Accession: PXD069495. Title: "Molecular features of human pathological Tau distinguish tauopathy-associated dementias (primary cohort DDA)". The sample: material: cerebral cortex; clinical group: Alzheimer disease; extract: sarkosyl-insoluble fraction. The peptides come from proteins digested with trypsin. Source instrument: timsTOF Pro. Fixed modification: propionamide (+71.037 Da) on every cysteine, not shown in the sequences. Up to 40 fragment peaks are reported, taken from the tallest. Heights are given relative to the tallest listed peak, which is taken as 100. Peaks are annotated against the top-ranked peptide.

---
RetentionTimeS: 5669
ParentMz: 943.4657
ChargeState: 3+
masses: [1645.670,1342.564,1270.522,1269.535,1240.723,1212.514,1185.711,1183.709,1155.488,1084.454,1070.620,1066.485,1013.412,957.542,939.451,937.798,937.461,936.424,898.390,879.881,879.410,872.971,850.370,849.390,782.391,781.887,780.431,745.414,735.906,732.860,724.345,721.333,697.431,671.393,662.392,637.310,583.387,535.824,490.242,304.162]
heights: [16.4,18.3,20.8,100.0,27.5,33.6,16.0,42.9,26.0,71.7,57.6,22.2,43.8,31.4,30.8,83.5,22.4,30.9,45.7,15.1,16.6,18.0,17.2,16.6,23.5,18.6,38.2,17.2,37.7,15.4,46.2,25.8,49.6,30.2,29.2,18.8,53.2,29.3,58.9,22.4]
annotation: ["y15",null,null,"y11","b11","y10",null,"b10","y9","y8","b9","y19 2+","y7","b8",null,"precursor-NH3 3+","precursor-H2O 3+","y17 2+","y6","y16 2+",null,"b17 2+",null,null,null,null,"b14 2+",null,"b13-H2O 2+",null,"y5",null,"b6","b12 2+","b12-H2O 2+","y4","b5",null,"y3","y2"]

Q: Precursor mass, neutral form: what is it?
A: Mass (neutral) 2827.375 Da, computed as (m/z − 1.00728) × 3.

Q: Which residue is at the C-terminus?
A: Arginine [R].

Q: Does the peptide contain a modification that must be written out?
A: Yes. On the peptide: oxidation on M13.

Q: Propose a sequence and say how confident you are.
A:
* KVIEINPYLLGTM(+15.99)AGGAADCSFWER (99%)

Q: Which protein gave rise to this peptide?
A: Proteasome subunit beta type-5 (PSMB5, P28074), residues 92 to 116.

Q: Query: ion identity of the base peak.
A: For m/z 1269.535, the assignment is y11: the last 11 residues (GGAADCSFWER), charge 1+.

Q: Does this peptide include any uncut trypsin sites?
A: The missed-cleavage count is 1, with no cut after K1.

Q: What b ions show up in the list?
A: b5, b6, b8, b9, b10, b11, b12, b14 and b17.